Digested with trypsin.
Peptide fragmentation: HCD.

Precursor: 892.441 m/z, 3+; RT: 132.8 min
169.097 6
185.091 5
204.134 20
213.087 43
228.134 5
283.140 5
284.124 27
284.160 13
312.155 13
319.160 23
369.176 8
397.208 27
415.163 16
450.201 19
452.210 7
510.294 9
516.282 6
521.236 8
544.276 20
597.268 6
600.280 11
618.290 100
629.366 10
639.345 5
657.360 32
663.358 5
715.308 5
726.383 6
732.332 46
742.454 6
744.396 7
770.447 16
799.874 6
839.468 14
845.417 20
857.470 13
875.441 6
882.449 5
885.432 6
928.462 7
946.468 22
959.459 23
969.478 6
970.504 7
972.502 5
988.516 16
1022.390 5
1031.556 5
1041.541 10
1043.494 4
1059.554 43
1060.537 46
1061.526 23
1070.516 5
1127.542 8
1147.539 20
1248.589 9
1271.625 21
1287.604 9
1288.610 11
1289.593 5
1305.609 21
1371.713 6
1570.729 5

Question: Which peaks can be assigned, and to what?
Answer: y2 at 204.134, y3 at 319.160, y4 at 450.201, y5 at 521.236, y6 at 618.290, y7 at 732.332, y8 at 845.417, y9 at 959.459, y11 at 1147.539, y12 at 1248.589, y13 at 1305.609, b4 at 397.208, b5 at 510.294, b6 at 657.360, b7 at 770.447, b8 at 857.470, b9 at 988.516, b10 at 1059.554, b12 at 1271.625, y6-H2O at 600.280, y7-NH3 at 715.308, y13-H2O at 1287.604, y16-H2O 2+ at 799.874, b6-H2O at 639.345, b8-H2O at 839.468, b9-H2O at 970.504, b10-H2O at 1041.541, a6 at 629.366, a10 at 1031.556, int AP at 169.097, int PD-CO at 185.091, int PD at 213.087, int NL at 228.134, int NPA at 283.140, int PGE at 284.124, int PDV at 312.155, int PDVG at 369.176, int MAPD at 415.163, int PGELF at 544.276, y13-H2O isotope at 1288.610

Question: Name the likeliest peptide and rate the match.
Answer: LPGELFISMAPDVGTSTNLNPAMDGK
Estimated confidence: confident

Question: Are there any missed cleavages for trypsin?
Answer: Count: 0.